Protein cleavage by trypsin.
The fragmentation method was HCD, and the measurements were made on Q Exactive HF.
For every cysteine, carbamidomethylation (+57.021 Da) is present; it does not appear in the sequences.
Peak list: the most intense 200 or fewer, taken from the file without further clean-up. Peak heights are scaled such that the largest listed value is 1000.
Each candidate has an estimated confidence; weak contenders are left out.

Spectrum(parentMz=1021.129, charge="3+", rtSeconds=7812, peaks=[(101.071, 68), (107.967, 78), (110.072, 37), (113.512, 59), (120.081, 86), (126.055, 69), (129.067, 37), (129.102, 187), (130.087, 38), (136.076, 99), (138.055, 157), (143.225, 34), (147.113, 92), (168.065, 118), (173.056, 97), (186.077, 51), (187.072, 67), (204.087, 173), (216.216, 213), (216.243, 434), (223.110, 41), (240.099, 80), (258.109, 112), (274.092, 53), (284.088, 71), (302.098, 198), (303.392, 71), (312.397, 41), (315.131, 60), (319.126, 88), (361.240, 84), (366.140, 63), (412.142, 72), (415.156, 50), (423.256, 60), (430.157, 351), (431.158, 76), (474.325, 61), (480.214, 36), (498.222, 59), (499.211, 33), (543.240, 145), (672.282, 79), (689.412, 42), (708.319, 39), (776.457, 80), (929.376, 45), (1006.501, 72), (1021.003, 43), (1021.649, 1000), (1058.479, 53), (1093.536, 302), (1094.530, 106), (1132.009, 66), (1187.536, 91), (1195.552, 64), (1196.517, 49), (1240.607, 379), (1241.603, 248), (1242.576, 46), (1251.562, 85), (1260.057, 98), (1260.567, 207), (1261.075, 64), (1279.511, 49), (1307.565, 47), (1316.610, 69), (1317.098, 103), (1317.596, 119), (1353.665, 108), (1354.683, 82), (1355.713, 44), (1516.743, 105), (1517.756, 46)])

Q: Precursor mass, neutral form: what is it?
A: (m/z − 1.00728) × 3 = 3060.365 Da.

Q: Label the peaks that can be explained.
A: 147.113 = y1, 361.240 = y3, 474.325 = y4, 689.412 = y6, 776.457 = y7, 1006.501 = y9, 1093.536 = y10, 1240.607 = y11, 1353.665 = y12, 1516.743 = y13, 1195.552 = y20(2+), 1260.057 = y21(2+), 1316.610 = y22(2+), 173.056 = b2, 302.098 = b3, 430.157 = b4, 543.240 = b5, 672.282 = b6, 929.376 = b8, 129.102 = y1-18, 130.087 = y1-17, 1058.479 = y18-17(2+), 1251.562 = y21-17(2+), 284.088 = b3-18, 412.142 = b4-18, 187.072 = int. GE, 240.099 = int. EQ-18, 258.109 = int. EQ, 315.131 = int. GEQ, 101.071 = imm. Q, 120.081 = imm. F, 136.076 = imm. Y, 431.158 = b4 isotope, 1094.530 = y10 isotope, 1241.603 = y11 isotope, 1260.567 = y21(2+) isotope, 1261.075 = y21(2+) 2nd isotope, 1517.756 = y13 isotope

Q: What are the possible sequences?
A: DGEQIEQEEDDEKYIFSDDSSQLTIK
ID confidence: 0.99

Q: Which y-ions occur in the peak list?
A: y1, y3, y4, y6, y7, y9, y10, y11, y12, y13, y20, y21 and y22.

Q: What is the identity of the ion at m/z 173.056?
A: Assignment for m/z 173.056: b2, i.e. the first 2 residues (DG), charge 1+.

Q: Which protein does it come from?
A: Neural cell adhesion molecule 1 (NCAM1, P13591), residues 250 to 275.